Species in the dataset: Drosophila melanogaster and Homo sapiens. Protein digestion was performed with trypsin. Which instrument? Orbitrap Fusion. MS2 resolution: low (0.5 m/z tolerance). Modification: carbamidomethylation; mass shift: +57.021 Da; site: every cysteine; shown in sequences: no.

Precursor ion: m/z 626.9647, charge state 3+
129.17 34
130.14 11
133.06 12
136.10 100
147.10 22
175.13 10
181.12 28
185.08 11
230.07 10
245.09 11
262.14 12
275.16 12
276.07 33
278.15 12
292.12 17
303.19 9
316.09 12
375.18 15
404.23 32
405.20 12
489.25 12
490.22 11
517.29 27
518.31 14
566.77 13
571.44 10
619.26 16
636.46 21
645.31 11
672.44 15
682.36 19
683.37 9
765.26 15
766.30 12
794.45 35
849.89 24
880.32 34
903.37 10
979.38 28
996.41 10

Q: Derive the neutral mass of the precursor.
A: Using (m/z − 1.00728) × 3, the mass is 1877.872 Da.

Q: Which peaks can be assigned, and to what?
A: 147.10 (y1); 278.15 (y2); 619.26 (y5); 903.37 (y7); 672.44 (y11++); 794.45 (y13++); 292.12 (b2); 129.17 (y1-H2O); 275.16 (b2-NH3); 136.10 (imm(Y))

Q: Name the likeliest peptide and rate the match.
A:
* YQDEALQQHFQNVMK	99%

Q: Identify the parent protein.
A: Insulator su(Hw) mRNA adaptor, isoform B (Isha, A8DYK5, Drosophila melanogaster), residues 334 to 348.

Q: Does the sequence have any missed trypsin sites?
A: No missed sites.